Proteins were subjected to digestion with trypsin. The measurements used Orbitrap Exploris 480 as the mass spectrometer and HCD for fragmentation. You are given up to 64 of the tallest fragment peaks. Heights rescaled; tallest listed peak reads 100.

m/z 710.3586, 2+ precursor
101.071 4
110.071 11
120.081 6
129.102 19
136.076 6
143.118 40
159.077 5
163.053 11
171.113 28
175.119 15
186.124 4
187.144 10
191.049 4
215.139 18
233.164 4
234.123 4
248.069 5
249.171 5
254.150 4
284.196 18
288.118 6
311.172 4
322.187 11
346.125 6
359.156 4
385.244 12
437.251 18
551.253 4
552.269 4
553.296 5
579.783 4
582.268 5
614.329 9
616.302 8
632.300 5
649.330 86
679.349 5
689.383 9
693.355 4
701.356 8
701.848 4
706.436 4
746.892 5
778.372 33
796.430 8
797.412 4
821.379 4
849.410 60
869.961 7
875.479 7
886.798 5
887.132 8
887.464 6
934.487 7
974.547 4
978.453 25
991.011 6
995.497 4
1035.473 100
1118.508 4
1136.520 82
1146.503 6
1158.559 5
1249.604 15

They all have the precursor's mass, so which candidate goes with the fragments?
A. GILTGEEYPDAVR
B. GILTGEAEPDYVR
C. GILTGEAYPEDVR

Candidate B.

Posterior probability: 0.99
Assigned peaks:
mz,ion
1035.47,y_9
649.33,y_5
1136.52,y_10
849.41,y_7
143.12,a_2
778.37,y_6
171.11,b_2
978.45,y_8
437.25,y_3
284.20,b_3
215.14,internal LT
175.12,y_1
1249.60,y_11
385.24,b_4
187.14,internal LT-CO
701.36,parent-H2O++
616.30,y_11-H2O++
288.12,internal TGE
136.08,Y immonium
553.30,b_6-H2O
159.08,internal TG
632.30,y_5-NH3
359.16,internal TGEA
1118.51,y_10-H2O
701.85,parent-NH3++
Further peaks fit a co-eluting peptide: TEDVVSVGDVVTAK, 2+, precursor 709.87. Ions: b_3 346.13, y_7 689.38, y_9 875.48, y_10 974.55